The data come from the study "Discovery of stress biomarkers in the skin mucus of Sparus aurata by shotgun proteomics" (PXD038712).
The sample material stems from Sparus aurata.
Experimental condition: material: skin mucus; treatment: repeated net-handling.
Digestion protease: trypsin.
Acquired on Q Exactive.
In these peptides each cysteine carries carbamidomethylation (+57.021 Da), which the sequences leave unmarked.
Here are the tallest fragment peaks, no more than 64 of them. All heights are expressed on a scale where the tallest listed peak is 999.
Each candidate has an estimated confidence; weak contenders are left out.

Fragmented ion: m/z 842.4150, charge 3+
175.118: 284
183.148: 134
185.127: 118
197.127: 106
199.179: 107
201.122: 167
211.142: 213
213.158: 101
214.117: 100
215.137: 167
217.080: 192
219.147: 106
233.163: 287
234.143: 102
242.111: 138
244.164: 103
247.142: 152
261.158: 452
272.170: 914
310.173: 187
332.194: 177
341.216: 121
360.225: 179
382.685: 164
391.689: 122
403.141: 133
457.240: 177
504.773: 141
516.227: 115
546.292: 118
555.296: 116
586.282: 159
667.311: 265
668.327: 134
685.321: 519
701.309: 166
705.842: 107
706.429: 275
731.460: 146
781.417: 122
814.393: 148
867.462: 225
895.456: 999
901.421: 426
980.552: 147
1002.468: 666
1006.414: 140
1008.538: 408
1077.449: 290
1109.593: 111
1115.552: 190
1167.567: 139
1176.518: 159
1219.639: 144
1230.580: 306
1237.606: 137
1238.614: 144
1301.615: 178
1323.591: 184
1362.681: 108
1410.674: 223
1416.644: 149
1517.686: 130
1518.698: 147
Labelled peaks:
310.173 → y2
457.240 → y3
586.282 → y4
701.309 → y5
814.393 → y6
901.421 → y7
1002.468 → y8
1115.552 → y9
1230.580 → y10
1301.615 → y11
1416.644 → y12
1517.686 → y13
685.321 → b7
391.689 → b8 2+
895.456 → b9
1008.538 → b10
504.773 → b10 2+
1109.593 → b11
555.296 → b11 2+
1410.674 → b14
705.842 → b14 2+
667.311 → b7-H2O
382.685 → b8-H2O 2+
546.292 → b11-H2O 2+
867.462 → a9
183.148 → internal PL-CO
197.127 → internal LT-H2O
201.122 → internal SL
211.142 → internal PL
215.137 → internal LT
217.080 → internal TD
242.111 → internal GSP
403.141 → internal TDAD
1518.698 → y13 iso1
Peptide: RPDATGSPLLTDADLTSLDEFYK [confident, 99%]
PTMs: none | Chemical formula: C111H173N27O40 | Precursor mass error: -4.0 ppm | Backbone bonds with an ion: 15 of 22 | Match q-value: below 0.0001 | From protein: Cell cycle associated protein 1a (CAPRIN1, A0A671UGM1) | Observed mass: 2524.223 Da